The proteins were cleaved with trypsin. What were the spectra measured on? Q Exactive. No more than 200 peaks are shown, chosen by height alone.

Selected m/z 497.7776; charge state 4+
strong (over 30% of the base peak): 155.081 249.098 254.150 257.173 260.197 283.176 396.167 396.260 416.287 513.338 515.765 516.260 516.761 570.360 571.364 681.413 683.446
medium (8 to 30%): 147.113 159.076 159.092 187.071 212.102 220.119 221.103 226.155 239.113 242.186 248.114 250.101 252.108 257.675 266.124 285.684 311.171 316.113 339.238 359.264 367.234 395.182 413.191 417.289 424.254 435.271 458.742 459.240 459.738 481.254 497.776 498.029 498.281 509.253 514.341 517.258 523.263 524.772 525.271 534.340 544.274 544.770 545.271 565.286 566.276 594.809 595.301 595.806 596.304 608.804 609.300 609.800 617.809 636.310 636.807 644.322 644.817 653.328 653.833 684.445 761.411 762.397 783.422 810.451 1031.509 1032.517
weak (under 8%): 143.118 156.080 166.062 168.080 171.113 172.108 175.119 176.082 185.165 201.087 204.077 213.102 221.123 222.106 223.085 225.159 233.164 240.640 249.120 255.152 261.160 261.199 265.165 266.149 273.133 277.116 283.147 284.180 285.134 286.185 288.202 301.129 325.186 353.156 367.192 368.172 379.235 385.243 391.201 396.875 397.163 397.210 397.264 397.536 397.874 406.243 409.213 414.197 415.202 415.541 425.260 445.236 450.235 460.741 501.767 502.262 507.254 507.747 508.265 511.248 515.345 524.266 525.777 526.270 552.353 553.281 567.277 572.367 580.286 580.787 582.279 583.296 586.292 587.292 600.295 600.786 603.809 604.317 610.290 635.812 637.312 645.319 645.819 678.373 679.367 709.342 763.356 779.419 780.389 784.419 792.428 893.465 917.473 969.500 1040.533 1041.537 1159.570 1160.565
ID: QHFLGLTHNWAIGPGVLK
Reliability: confident
Modifications: none
Formula: C94H142N26O22
Precursor error: +1.1 ppm
Intensity explained: 67%
Bond coverage: 12 of 17
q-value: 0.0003
Peak annotations:
y1+ +K: 147.113
y2+ +L: 260.197
y3+ +V: 359.264
y4+ +G: 416.287
y5+ +P: 513.338
y5++: 257.173
y6+ +G: 570.360
y6++: 285.684
y7+ +I: 683.446
b2+ +QH: 266.124
b3+ +F: 413.191
b5+ +LG: 583.296
b9++: 524.772
b10++ +W: 617.809
b11++ +A: 653.328
y2-H2O+: 242.186
b2-H2O+: 248.114
b2-NH3+: 249.098
b3-H2O+: 395.182
b3-NH3+: 396.167
b4-H2O+: 508.265
b4-NH3+: 509.253
b5-H2O+: 565.286
b5-NH3+: 566.276
b5-H2O++: 283.147
b6-H2O+: 678.373
b7-H2O+: 779.419
b8-H2O++: 458.742
b9-NH3+: 1031.509
b9-H2O++: 515.765
b9-NH3++: 516.260
b10-H2O++: 608.804
b10-NH3++: 609.300
b11-H2O++: 644.322
b11-NH3++: 644.817
prec++++: 497.776
int LG-CO: 143.118
int GP: 155.081
int LG: 171.113
int GPG: 212.102
int TH-H2O: 221.103
int FL-CO: 233.164
int TH: 239.113
int HN: 252.108
int PGV: 254.150
int FL: 261.160
int NW-CO: 273.133
int HF: 285.134
int NW: 301.129
int GPGV: 311.171
int IGPG: 325.186
int THN: 353.156
int PGVL: 367.234
int LGLT: 385.243
Imm-W: 159.092
int TH-H2O isotope: 222.106
b2-H2O+ isotope: 249.120
b2-NH3+ isotope: 250.101
int PGV isotope: 255.152
y5++ isotope: 257.675
y2+ isotope: 261.199
y6++ isotope: 286.185
b3+ isotope: 414.197
y4+ isotope: 417.289
b8-H2O++ isotope: 459.240
b8-H2O++ 2nd isotope: 459.738
prec++++ isotope: 498.029
prec++++ 2nd isotope: 498.281
y5+ isotope: 514.341
y5+ 2nd isotope: 515.345
b9-NH3++ isotope: 516.761
b9-NH3++ 2nd isotope: 517.258
b9++ isotope: 525.271
b9++ 2nd isotope: 525.777
b5-NH3+ isotope: 567.277
y6+ isotope: 571.364
y6+ 2nd isotope: 572.367
b10-NH3++ isotope: 609.800
b11-NH3++ isotope: 645.319
b11-NH3++ 2nd isotope: 645.819
b11++ isotope: 653.833
y7+ isotope: 684.445
b9-NH3+ isotope: 1032.517
Probably mixed in: DAEFVFIR (2+), giving y1+ 175.119, b2+ 187.071, y2+ 288.202, b3+ 316.113, y3+ 435.271, y4+ 534.340, y6+ 810.451